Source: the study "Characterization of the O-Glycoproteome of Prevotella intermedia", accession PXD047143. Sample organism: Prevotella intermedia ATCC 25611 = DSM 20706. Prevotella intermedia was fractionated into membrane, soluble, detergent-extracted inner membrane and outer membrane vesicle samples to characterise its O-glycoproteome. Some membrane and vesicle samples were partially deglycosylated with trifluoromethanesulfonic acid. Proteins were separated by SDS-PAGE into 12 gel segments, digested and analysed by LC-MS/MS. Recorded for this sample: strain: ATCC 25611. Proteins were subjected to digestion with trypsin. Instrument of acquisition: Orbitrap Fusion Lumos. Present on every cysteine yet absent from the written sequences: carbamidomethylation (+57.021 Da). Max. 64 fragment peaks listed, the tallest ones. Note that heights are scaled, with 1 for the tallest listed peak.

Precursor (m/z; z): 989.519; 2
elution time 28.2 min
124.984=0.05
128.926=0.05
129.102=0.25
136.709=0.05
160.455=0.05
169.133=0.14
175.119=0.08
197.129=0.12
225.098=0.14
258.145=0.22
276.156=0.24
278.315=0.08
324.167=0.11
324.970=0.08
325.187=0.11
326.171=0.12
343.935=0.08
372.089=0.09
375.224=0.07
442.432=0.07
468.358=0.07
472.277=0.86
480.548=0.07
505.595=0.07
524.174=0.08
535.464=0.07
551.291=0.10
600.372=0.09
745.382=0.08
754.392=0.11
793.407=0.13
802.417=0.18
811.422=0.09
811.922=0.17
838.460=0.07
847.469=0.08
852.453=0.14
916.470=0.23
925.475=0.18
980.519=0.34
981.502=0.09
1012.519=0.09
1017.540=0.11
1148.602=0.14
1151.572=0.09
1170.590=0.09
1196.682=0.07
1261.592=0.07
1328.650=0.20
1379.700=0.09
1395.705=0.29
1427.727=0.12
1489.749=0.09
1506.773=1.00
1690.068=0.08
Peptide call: LKDLEFRDNW[+3.9949]GKPVEK
Match probability: 85%
Calculated monoisotopic mass: 1977.0320 Da
Bonds covered: 9 of 15
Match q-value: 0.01
Measured neutral mass: 1977.023 Da
Order not fixed by the main ion series: L1-D3, L4-E5, F6-D8, W10-G11
Labelled peaks:
276.156: y2
375.224: y3
472.277: y4
600.372: y5
847.469: y7
1379.700: y11
811.422: y13^2
1017.540: b8
1506.773: b12
802.417: b13^2
916.470: b15^2
129.102: y1-18
258.145: y2-18
1489.749: b12-17
745.382: b12-17^2
793.407: b13-18^2
980.519: precursor-18^2
169.133: internal PV-28
197.129: internal PV
326.171: internal PVE
811.922: y13^2 M+1